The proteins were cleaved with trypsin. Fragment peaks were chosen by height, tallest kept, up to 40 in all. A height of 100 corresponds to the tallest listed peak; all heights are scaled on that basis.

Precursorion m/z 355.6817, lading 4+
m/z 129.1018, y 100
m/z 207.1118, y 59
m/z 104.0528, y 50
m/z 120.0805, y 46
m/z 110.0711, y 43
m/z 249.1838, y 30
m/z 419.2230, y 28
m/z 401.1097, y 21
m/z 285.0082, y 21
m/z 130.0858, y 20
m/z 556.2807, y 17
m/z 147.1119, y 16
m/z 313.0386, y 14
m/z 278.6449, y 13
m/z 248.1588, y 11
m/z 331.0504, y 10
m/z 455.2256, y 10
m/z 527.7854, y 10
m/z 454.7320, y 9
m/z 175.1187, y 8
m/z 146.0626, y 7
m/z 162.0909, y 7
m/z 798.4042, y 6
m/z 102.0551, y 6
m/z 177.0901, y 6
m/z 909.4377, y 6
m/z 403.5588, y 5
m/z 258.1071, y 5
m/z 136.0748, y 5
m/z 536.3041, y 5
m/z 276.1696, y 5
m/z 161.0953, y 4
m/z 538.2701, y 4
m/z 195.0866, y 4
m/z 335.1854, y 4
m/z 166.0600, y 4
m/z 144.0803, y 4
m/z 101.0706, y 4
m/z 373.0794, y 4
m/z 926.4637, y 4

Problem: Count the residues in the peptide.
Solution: Length: 12 residues.

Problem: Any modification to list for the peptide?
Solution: Negative.

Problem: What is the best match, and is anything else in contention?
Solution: MSFKQELHGNTK (high)

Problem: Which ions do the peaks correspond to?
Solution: {"101.0706": "imm(Q)", "102.0551": "imm(E)", "104.0528": "imm(M)", "110.0711": "imm(H)", "120.0805": "imm(F)", "129.1018": "y1-H2O", "130.0858": "y1-NH3", "147.1119": "y1", "195.0866": "HG internal", "248.1588": "y2", "258.1071": "QE internal", "276.1696": "FK internal", "278.6449": "y5++", "335.1854": "y6++", "419.2230": "y4", "454.7320": "y8-H2O++", "455.2256": "y8-NH3++", "527.7854": "y9++", "538.2701": "y5-H2O", "556.2807": "y5", "798.4042": "y7", "909.4377": "y8-NH3", "926.4637": "y8"}

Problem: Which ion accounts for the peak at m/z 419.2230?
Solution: m/z 419.2230: y4, the last 4 residues (GNTK), charge 1+.

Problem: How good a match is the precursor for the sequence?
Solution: m/z (calc) = 355.6817; error = 0.0 ppm.

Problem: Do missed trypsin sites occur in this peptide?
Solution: 1 missed: after K4.

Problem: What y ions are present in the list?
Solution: y1, y2, y4, y5, y6, y7, y8 and y9.